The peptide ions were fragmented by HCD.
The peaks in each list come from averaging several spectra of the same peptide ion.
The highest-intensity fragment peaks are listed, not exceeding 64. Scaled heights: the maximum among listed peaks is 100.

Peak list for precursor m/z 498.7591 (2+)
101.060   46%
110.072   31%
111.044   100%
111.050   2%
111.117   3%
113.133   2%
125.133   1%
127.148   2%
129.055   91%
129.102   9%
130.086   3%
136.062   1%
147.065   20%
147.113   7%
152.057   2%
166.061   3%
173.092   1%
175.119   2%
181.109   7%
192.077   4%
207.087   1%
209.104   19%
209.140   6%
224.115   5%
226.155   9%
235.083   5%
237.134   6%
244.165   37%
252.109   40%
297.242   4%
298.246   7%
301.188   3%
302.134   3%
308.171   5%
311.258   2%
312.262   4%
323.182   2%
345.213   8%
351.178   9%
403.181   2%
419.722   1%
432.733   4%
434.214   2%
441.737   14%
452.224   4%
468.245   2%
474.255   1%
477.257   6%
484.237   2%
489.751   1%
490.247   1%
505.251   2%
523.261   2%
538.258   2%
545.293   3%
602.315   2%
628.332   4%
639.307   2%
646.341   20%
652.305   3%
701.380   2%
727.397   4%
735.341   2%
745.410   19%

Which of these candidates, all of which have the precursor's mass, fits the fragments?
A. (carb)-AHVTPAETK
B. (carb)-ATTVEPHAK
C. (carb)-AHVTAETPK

Answer: C
Looking at matched b and y ions, we get 8 for A, 2 for B and 13 for C.

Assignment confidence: 99%
Peak identities: 147.113: y1 | 244.165: y2 | 345.213: y3 | 474.255: y4 | 545.293: y5 | 646.341: y6 | 745.410: y7 | 441.737: y8++ | 252.109: b2 | 351.178: b3 | 452.224: b4 | 523.261: b5 | 652.305: b6 | 129.102: y1-H2O | 130.086: y1-NH3 | 226.155: y2-H2O | 628.332: y6-H2O | 727.397: y7-H2O | 432.733: y8-H2O++ | 434.214: b4-H2O | 505.251: b5-H2O | 735.341: b7-H2O | 224.115: a2 | 323.182: a3 | 489.751: parent-H2O++ | 490.247: parent-NH3++ | 302.134: int. TAE | 403.181: int. TAET | 110.072: imm(H)